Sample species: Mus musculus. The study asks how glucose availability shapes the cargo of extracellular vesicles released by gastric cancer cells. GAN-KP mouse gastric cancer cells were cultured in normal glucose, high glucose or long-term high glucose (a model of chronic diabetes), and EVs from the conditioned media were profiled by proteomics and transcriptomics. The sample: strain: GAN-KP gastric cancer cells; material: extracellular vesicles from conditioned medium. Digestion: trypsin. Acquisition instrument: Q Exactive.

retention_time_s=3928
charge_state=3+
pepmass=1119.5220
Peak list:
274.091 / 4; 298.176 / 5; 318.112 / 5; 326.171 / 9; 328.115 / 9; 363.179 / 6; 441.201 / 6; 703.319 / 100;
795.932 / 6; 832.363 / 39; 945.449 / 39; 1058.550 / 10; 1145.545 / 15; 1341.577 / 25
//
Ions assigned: 363.179 (y3 +MGR), 703.319 (y6 +PNE), 832.363 (y7 +E), 945.449 (y8 +L), 1058.550 (y9 +L), 1145.545 (y10 +S), 1341.577 (b11), 318.112 (int MAD), 326.171 (int PDL), 328.115 (int DPD), 441.201 (int DPDL)
Peptide: KTQQFFDEMADPDLLEESSSLLEPNEMGR (prob. 0.90)
PTMs: none
Chemical formula: C143H222N36O53S2
Calculated monoisotopic mass: 3355.5224 Da
Bond coverage: 7 of 28
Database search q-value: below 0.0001
Order taken from the database: K1-D11, P12-S19, P24-E26, M27-R29